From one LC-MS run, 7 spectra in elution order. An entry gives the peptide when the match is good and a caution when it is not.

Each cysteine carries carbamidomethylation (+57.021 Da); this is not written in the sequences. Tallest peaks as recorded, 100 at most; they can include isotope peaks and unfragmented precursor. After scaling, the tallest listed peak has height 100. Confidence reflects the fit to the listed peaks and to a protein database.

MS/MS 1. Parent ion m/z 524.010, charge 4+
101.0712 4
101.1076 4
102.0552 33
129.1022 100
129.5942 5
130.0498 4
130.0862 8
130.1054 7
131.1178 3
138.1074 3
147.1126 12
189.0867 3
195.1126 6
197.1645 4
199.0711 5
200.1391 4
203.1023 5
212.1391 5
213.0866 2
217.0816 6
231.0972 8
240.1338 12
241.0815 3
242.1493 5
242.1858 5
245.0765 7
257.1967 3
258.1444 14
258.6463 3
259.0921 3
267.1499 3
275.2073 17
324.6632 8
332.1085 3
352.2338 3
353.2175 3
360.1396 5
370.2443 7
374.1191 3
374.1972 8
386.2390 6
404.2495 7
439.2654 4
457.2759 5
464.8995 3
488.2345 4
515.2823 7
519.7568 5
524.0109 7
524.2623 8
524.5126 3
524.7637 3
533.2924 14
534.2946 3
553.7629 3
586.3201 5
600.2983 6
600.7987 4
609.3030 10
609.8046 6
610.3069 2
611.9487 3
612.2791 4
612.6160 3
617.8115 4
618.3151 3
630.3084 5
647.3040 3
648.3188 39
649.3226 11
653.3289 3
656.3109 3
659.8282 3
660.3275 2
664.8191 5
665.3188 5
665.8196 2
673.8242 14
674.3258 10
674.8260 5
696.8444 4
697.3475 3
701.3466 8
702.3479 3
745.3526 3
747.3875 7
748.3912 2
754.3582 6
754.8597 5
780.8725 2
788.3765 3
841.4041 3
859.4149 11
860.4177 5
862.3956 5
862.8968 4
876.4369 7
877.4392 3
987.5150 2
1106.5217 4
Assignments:
147.11 → y1 +K
275.21 → y2 +K
138.11 → y2++
404.25 → y3 +E
533.29 → y4 +E
267.15 → y4++
648.32 → y5 +D
324.66 → y5++
747.39 → y6 +V
374.20 → y6++
876.44 → y7 +E
1106.52 → y9 +TE
553.76 → y9++
617.81 → y10++ +K
653.33 → y11++ +A
696.84 → y12++ +S
464.90 → y12+++
754.36 → y13++ +D
862.40 → y15++ +SE
242.19 → b2 +KL
370.24 → b3 +Q
457.28 → b4 +S
586.32 → b5 +E
701.35 → b6 +D
788.38 → b7 +S
859.41 → b8 +A
987.52 → b9 +K
609.30 → b11++ +TE
673.82 → b12++ +E
780.87 → b14++ +VD
129.10 → y1-H2O
130.09 → y1-NH3
257.20 → y2-H2O
129.59 → y2-NH3++
386.24 → y3-H2O
515.28 → y4-H2O
258.14 → y4-H2O++
630.31 → y5-H2O
745.35 → y13-H2O++
352.23 → b3-H2O
353.22 → b3-NH3
439.27 → b4-H2O
841.40 → b8-H2O
600.30 → b11-H2O++
664.82 → b12-H2O++
101.11 → a1
519.76 → precursor-NH3++++
524.01 → precursor++++
189.09 → internal SE-CO
199.07 → internal SE-H2O
200.14 → internal AK
203.10 → internal TE-CO
213.09 → internal TE-H2O
217.08 → internal SE
231.10 → internal TE
241.08 → internal EE-H2O
242.15 → internal LQ
245.08 → internal ED
259.09 → internal EE
332.11 → internal SED
360.14 → internal TEE
374.12 → internal DEE
488.23 → internal KTEE
101.07 → Imm-Q
102.06 → Imm-E
258.65 → y4-H2O++ M+1
524.26 → precursor++++ M+1
524.51 → precursor++++ M+2
524.76 → precursor++++ M+3
534.29 → y4 M+1
600.80 → b11-H2O++ M+1
609.80 → b11++ M+1
610.31 → b11++ M+2
618.32 → y10++ M+1
649.32 → y5 M+1
665.32 → b12-H2O++ M+1
665.82 → b12-H2O++ M+2
674.33 → b12++ M+1
674.83 → b12++ M+2
697.35 → y12++ M+1
702.35 → b6 M+1
748.39 → y6 M+1
754.86 → y13++ M+1
860.42 → b8 M+1
862.90 → y15++ M+1
877.44 → y7 M+1
Assignment: KLQSEDSAKTEEVDEEKK
Confidence: almost certain, 99%
Also possible: -

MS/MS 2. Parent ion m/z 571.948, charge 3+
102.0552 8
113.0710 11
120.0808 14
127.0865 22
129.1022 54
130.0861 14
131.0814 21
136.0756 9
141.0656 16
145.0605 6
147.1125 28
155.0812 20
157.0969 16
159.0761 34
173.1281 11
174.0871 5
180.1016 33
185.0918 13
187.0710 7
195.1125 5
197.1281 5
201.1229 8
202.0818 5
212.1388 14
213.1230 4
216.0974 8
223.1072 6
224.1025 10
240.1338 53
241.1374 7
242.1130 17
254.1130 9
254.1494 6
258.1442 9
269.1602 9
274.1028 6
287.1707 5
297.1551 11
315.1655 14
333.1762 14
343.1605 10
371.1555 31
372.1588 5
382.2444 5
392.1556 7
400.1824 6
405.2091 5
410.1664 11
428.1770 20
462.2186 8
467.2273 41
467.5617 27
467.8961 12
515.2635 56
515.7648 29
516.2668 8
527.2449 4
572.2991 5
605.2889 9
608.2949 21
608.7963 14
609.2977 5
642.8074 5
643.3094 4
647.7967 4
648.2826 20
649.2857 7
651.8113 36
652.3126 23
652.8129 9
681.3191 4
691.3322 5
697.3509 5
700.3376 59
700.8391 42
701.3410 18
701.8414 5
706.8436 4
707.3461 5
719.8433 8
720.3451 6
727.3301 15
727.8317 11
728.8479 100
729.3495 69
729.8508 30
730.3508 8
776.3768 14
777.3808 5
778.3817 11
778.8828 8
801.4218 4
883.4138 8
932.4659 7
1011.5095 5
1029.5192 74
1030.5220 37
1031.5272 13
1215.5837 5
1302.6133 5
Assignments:
147.11 → y1 +K
333.18 → y3 +GE
462.22 → y4 +E
648.28 → y6 +GE
776.38 → y7 +K
932.47 → y9 +GV
1029.52 → y10 +P
515.26 → y10++
1215.58 → y12 +GE
608.29 → y12++
1302.61 → y13 +S
651.81 → y13++
700.34 → y14++ +P
728.85 → y15++ +G
778.38 → y16++ +V
159.08 → b2 +GT
258.14 → b3 +V
315.17 → b4 +G
691.33 → b15++
719.84 → b16++ +G
129.10 → y1-H2O
130.09 → y1-NH3
1011.51 → y10-H2O
642.81 → y13-H2O++
141.07 → b2-H2O
240.13 → b3-H2O
297.16 → b4-H2O
131.08 → a2
287.17 → a4
127.09 → internal GP-CO
145.06 → internal SG
155.08 → internal GP
157.10 → internal VG
173.13 → internal TV-CO
185.09 → internal PS
187.07 → internal GE
201.12 → internal TV
224.10 → internal GPS-H2O
242.11 → internal GPS
254.15 → internal VGP
274.10 → internal SGE
371.16 → internal PSGE
382.24 → internal PGVK
102.06 → Imm-E
241.14 → b3-H2O M+1
372.16 → internal PSGE M+1
515.76 → y10++ M+1
516.27 → y10++ M+2
608.80 → y12++ M+1
609.30 → y12++ M+2
643.31 → y13-H2O++ M+1
649.29 → y6 M+1
652.31 → y13++ M+1
652.81 → y13++ M+2
700.84 → y14++ M+1
701.34 → y14++ M+2
701.84 → y14++ M+3
720.35 → b16++ M+1
729.35 → y15++ M+1
729.85 → y15++ M+2
730.35 → y15++ M+3
777.38 → y7 M+1
778.88 → y16++ M+1
1030.52 → y10 M+1
1031.53 → y10 M+2
Assignment: GTVGPSGEPGVKGEEGEK
Confidence: almost certain, 99%
Also possible: -

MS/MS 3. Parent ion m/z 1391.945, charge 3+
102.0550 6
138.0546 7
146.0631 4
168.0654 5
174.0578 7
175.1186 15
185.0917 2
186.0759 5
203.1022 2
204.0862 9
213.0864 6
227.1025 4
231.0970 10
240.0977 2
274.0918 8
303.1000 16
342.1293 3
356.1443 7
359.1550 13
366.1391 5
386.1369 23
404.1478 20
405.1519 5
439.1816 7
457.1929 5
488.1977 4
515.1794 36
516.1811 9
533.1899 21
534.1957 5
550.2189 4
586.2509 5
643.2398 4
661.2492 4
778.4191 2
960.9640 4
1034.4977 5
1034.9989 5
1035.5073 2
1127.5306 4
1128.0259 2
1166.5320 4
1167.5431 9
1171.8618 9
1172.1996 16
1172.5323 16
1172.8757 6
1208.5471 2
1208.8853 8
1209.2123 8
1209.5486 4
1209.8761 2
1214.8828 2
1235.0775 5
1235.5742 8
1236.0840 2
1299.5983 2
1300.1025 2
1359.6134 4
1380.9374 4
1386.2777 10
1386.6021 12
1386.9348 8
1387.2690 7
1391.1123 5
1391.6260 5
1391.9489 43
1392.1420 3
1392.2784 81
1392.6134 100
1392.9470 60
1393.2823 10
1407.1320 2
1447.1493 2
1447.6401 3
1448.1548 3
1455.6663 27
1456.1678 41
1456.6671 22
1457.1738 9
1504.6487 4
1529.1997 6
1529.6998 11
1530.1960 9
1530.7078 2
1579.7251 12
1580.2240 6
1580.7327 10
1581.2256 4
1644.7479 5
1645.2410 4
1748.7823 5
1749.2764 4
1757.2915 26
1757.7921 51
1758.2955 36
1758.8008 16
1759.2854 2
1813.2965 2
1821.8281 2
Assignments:
175.12 → y1 +R
778.42 → y6
1167.54 → y9 +MEE
960.96 → y16++
1034.50 → y17++ +F
1127.53 → y19++ +GE
1235.08 → y21++ +TN
1299.60 → y22++ +E
1407.13 → y24++ +NT
1455.67 → y25++ +P
1529.20 → y26++ +F
1757.29 → y30++
174.06 → b1 +(ac)-M
303.10 → b2 +E
404.15 → b3 +T
533.19 → b4 +E
661.25 → b5 +Q
1748.78 → y30-NH3++
386.14 → b3-H2O
515.18 → b4-H2O
643.24 → b5-H2O
146.06 → a1
1386.28 → precursor-NH3+++
1391.95 → precursor+++
203.10 → internal ET-CO
213.09 → internal ET-H2O
227.10 → internal PE
231.10 → internal ET
356.14 → internal PEE
359.16 → internal TEQ
457.19 → internal PEET
488.20 → internal ETEQ
102.06 → Imm-E
405.15 → b3 M+1
516.18 → b4-H2O M+1
534.20 → b4 M+1
1035.00 → y17++ M+1
1035.51 → y17++ M+2
1128.03 → y19++ M+1
1235.57 → y21++ M+1
1236.08 → y21++ M+2
1300.10 → y22++ M+1
1386.60 → precursor-NH3+++ M+1
1386.93 → precursor-NH3+++ M+2
1387.27 → precursor-NH3+++ M+3
1392.28 → precursor+++ M+1
1392.61 → precursor+++ M+2
1392.95 → precursor+++ M+3
1456.17 → y25++ M+1
1456.67 → y25++ M+2
1457.17 → y25++ M+3
1529.70 → y26++ M+1
1530.20 → y26++ M+2
1530.71 → y26++ M+3
1749.28 → y30-NH3++ M+1
1757.79 → y30++ M+1
1758.30 → y30++ M+2
1758.80 → y30++ M+3
Assignment: (ac)-METEQPEETFPNTETNGEFGKRPAEDMEEEQAFKR
Confidence: almost certain, 99%
Also possible: -

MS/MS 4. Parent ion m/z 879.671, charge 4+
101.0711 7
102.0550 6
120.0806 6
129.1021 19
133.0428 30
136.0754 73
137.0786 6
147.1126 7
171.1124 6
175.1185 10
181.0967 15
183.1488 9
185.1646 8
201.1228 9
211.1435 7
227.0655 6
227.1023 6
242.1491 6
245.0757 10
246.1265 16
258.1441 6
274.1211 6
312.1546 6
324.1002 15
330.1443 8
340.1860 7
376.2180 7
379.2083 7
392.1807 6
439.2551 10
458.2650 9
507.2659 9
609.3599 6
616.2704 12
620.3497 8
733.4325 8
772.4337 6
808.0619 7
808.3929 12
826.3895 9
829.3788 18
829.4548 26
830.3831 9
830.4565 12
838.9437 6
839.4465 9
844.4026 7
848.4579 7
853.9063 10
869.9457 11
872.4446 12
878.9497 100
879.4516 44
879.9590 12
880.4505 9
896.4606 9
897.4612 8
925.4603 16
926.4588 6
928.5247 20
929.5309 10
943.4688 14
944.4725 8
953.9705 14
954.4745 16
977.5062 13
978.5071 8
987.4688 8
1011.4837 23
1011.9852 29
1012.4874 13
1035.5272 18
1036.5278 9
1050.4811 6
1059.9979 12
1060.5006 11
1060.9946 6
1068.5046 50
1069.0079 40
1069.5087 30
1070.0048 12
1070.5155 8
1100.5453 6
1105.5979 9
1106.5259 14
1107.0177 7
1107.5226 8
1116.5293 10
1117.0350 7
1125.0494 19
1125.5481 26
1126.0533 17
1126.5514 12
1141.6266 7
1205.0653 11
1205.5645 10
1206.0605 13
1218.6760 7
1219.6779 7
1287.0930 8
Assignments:
175.12 → y1 +R
379.21 → y3 +GF
507.27 → y4 +Q
620.35 → y5 +I
733.43 → y6 +I
848.46 → y7 +D
977.51 → y8 +E
1105.60 → y9 +K
1218.68 → y10 +L
838.94 → y14++
896.46 → y15++ +D
953.97 → y16++ +D
1011.48 → y17++ +D
1068.50 → y18++ +N
1125.05 → y19++ +L
1205.07 → y20++ +C
245.08 → b2 +ED
844.40 → b7
943.47 → b8 +V
1106.53 → b9 +Y
1060.00 → y18-NH3++
1116.53 → y19-NH3++
227.07 → b2-H2O
826.39 → b7-H2O
925.46 → b8-H2O
102.06 → a1
201.12 → internal TV
242.15 → internal IQ
246.13 → internal CL-CO
258.14 → internal KE
274.12 → internal CL
324.10 → internal YC
101.07 → Imm-Q
120.08 → Imm-F
133.04 → Imm-C(cam)
136.08 → Imm-Y
137.08 → Imm-Y M+1
839.45 → y14++ M+1
926.46 → b8-H2O M+1
944.47 → b8 M+1
954.47 → y16++ M+1
978.51 → y8 M+1
1011.99 → y17++ M+1
1012.49 → y17++ M+2
1060.50 → y18-NH3++ M+1
1060.99 → y18-NH3++ M+2
1069.01 → y18++ M+1
1069.51 → y18++ M+2
1070.00 → y18++ M+3
1107.52 → b9 M+1
1117.04 → y19-NH3++ M+1
1125.55 → y19++ M+1
1126.05 → y19++ M+2
1126.55 → y19++ M+3
1205.56 → y20++ M+1
1206.06 → y20++ M+2
1219.68 → y10 M+1
Assignment: EDIQKETVYCLNDDDETEVLKEDIIQGFR with an M+1 precursor
Confidence: highly likely, 90%
Also possible: -

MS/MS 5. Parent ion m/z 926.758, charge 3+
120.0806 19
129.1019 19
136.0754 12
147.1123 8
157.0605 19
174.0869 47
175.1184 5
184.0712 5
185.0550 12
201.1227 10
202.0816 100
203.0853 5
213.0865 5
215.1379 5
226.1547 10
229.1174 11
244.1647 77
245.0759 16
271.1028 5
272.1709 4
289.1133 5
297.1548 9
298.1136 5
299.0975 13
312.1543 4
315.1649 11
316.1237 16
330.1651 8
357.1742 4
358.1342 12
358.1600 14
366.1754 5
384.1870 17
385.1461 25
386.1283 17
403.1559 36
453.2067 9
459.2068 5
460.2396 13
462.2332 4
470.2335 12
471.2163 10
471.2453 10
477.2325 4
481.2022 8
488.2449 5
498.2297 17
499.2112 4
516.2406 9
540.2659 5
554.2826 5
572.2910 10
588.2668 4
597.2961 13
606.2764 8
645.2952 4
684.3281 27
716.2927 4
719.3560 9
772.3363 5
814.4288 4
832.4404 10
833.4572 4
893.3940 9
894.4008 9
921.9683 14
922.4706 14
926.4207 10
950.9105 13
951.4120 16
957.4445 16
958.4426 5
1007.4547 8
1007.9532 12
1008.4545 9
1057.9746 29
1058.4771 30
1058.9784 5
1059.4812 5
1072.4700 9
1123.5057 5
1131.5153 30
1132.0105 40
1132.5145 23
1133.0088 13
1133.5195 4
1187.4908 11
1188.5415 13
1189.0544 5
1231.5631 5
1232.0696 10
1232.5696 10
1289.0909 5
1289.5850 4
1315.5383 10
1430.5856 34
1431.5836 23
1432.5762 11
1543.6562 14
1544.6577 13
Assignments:
147.11 → y1 +K
244.16 → y2 +P
460.24 → y4 +SE
597.30 → y5 +H
684.33 → y6 +S
957.44 → y8 +CI
1072.47 → y9 +D
1187.49 → y10 +D
1315.54 → y11 +Q
1430.59 → y12 +D
1543.66 → y13 +I
772.34 → y13++
893.39 → y15++ +EL
950.91 → y16++ +D
1007.45 → y17++ +L
1057.97 → y18++ +T
1131.52 → y19++ +F
1231.56 → y21++ +SL
202.08 → b2 +NS
316.12 → b3 +N
403.16 → b4 +S
516.24 → b5 +L
129.10 → y1-H2O
226.15 → y2-H2O
184.07 → b2-H2O
185.06 → b2-NH3
298.11 → b3-H2O
299.10 → b3-NH3
385.15 → b4-H2O
386.13 → b4-NH3
498.23 → b5-H2O
499.21 → b5-NH3
645.30 → b6-H2O
174.09 → a2
488.24 → a5
926.42 → precursor+++
201.12 → internal SL
215.14 → internal TL
229.12 → internal LD
245.08 → internal DE
271.10 → internal SNS-H2O
289.11 → internal SNS
297.15 → internal NSL-H2O
312.15 → internal TLD-H2O
315.16 → internal NSL
330.17 → internal TLD
357.17 → internal IDQ
358.16 → internal LDE
459.21 → internal TLDE
462.23 → internal NSLF
471.25 → internal LDEL
477.23 → internal FTLD
120.08 → Imm-F
203.09 → b2 M+1
951.41 → y16++ M+1
958.44 → y8 M+1
1007.95 → y17++ M+1
1008.45 → y17++ M+2
1058.48 → y18++ M+1
1058.98 → y18++ M+2
1059.48 → y18++ M+3
1132.01 → y19++ M+1
1132.51 → y19++ M+2
1133.01 → y19++ M+3
1232.07 → y21++ M+1
1232.57 → y21++ M+2
1431.58 → y12 M+1
1432.58 → y12 M+2
1544.66 → y13 M+1
Assignment: NSNSLFTLDELIDQDDCISHSEPK with an M+1 precursor
Confidence: highly likely, 90%
Also possible: -

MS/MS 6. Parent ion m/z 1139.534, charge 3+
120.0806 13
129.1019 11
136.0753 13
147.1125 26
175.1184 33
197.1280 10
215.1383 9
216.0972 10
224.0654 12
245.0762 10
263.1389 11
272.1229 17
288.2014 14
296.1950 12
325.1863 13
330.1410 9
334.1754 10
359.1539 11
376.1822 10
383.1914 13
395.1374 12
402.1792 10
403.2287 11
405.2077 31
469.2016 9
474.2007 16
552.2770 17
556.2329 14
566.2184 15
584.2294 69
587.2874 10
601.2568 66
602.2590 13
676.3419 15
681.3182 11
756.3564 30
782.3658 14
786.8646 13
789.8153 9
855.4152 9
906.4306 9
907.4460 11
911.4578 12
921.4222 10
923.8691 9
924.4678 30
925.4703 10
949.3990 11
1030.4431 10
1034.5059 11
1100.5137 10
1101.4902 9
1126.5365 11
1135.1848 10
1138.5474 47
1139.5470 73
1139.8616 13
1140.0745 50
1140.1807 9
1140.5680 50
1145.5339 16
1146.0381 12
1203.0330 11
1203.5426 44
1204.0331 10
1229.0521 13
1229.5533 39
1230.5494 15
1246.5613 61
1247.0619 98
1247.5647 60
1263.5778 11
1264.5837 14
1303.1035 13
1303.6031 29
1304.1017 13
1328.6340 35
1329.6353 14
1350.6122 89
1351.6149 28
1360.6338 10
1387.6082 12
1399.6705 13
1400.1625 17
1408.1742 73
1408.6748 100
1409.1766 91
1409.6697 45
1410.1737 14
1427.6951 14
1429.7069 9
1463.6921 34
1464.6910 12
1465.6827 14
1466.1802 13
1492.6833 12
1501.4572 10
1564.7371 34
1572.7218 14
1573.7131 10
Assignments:
147.11 → y1 +K
405.21 → y4 +GNS
552.28 → y5 +F
681.32 → y6 +E
1030.44 → y9 +SFD
1101.49 → y10 +A
1387.61 → y14
1572.72 → y16 +GK
786.86 → y16++
1145.53 → y23++
1246.56 → y25++ +SD
1303.10 → y26++ +L
1408.17 → y28++ +PL
272.12 → b3 +VGD
359.15 → b4 +S
601.26 → b6 +QN
924.47 → b9 +PLL
1126.54 → b11 +SD
1399.67 → y28-NH3++
469.20 → b5-H2O
584.23 → b6-NH3
907.45 → b9-NH3
1034.51 → b21-H2O++
129.10 → a2
216.10 → internal GTG
325.19 → internal NPL
330.14 → internal SQN
120.08 → Imm-F
602.26 → b6 M+1
925.47 → b9 M+1
1146.04 → y23++ M+1
1247.06 → y25++ M+1
1247.56 → y25++ M+2
1303.60 → y26++ M+1
1304.10 → y26++ M+2
1400.16 → y28-NH3++ M+1
1408.67 → y28++ M+1
1409.18 → y28++ M+2
1409.67 → y28++ M+3
1573.71 → y16 M+1
Assignment: VGDSQNPLLSDGDLSTMIGKGTGAASFDEFGNSK with an M+1 precursor
Confidence: highly likely, 90%
Also possible: -

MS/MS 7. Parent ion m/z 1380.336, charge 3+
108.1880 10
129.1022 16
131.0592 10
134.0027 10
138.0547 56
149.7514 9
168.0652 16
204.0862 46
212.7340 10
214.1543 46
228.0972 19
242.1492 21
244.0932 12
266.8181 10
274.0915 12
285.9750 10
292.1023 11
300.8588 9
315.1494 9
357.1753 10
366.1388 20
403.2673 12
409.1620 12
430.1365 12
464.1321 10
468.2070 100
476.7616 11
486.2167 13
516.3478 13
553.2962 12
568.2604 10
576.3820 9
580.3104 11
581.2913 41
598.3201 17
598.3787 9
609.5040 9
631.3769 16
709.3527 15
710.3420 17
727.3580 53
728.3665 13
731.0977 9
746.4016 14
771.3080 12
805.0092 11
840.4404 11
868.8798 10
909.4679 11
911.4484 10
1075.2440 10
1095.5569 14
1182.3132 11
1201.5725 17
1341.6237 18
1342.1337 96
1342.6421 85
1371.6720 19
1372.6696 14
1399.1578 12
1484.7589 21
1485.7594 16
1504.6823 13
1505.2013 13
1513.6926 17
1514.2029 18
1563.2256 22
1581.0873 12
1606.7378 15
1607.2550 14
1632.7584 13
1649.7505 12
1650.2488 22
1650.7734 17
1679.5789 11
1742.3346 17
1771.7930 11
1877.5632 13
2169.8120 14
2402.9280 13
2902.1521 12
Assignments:
403.27 → y3 +KQK
516.35 → y4 +L
631.38 → y5 +D
746.40 → y6 +D
909.47 → y7 +Y
1201.57 → y9 +YE
1371.67 → y11 +GL
1484.76 → y12 +L
1341.62 → y25++
1399.16 → y26++ +D
1649.75 → y31++
242.15 → b2 +QI
598.32 → b5 +QDL
727.36 → b6 +E
840.44 → b7 +L
129.10 → y1-H2O
1504.68 → y28-NH3++
468.21 → b4-NH3
580.31 → b5-H2O
581.29 → b5-NH3
709.35 → b6-H2O
710.34 → b6-NH3
1095.56 → b10-H2O
214.15 → a2
244.09 → internal QD
357.18 → internal IQD
430.14 → internal DPCG
486.22 → internal QDLE
728.37 → b6 M+1
1342.13 → y25++ M+1
1342.64 → y25++ M+2
1372.67 → y11 M+1
1485.76 → y12 M+1
1650.25 → y31++ M+1
Assignment: QIQDLELSSVEVDPCGDAQAAAEGAVLGLYEYDDLKQK with an M+1 precursor
Confidence: more likely than not, 65%
Also possible: QIQDLELSSVEVDPCGDAQ(deam)AAAEGAVLGLYEYDDLKQK [less likely, 20%]
Either deamidation, or the instrument picked a heavier isotope.

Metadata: Sample organism: Homo sapiens. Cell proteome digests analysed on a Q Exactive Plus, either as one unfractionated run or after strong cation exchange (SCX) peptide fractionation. Conditions of this sample: method: strong cation exchange fractionation; extract: strong cation exchange peptide fraction; fraction: SCX fraction 4. The proteins were cleaved with trypsin. Peptides were fragmented with HCD.